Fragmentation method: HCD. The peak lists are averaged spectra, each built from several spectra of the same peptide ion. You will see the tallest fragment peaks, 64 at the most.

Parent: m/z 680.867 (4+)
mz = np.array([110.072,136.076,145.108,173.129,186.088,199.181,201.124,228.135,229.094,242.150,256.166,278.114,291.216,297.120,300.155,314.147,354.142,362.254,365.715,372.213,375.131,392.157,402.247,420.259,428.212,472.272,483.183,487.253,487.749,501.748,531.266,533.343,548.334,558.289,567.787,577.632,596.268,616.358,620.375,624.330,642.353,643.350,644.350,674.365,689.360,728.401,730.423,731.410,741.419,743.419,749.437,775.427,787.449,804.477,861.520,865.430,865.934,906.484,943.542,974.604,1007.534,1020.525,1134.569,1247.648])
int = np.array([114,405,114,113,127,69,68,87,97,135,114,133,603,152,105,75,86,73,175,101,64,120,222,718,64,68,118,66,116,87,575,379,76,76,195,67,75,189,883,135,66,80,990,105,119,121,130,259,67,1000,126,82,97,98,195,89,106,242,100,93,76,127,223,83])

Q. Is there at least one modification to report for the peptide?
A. Yes: an iTRAQ 4-plex tag on the N-terminus and an iTRAQ 4-plex tag on K22.

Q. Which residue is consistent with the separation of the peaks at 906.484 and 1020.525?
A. Spacing 114.041 -> asparagine (N), residue mass 114.043.

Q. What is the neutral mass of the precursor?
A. By the relation M = (m/z − 1.00728) × 4, M is 2719.439 Da.

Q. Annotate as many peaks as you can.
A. imm. Y at 136.08, whole tag at 145.11, internal SI-CO at 173.13, internal QG at 186.09, internal SI at 201.12, internal NI at 228.14, internal NN at 229.09, internal IQ at 242.15, internal YN at 278.11, y1 at 291.22, internal GEL at 300.16, internal QGQ at 314.15, y5-H2O^2 at 365.72, internal YNN at 392.16, y2-H2O at 402.25, y2 at 420.26, internal QGEL at 428.21, b4 at 531.27, y3 at 533.34, a5 at 616.36, y4 at 620.38, b5 at 644.35, y12-H2O^2 at 728.40, y5-H2O at 730.42, y5-NH3 at 731.41, b6 at 743.42, y6 at 861.52, b7 at 906.48, y7 at 974.60, b8 at 1020.53, b9 at 1134.57, b10 at 1247.65

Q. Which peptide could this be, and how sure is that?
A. (+144.10)-NTGNIVYNNIQGQGELLQSIEK(+144.10)
Estimated confidence: 99%

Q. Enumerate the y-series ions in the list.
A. y1, y2, y3, y4, y6 and y7.

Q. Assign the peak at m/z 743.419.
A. The ion b6 accounts for m/z 743.419: the first 6 residues (NTGNIV), charge 1+.

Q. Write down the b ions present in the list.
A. b4, b5, b6, b7, b8, b9 and b10.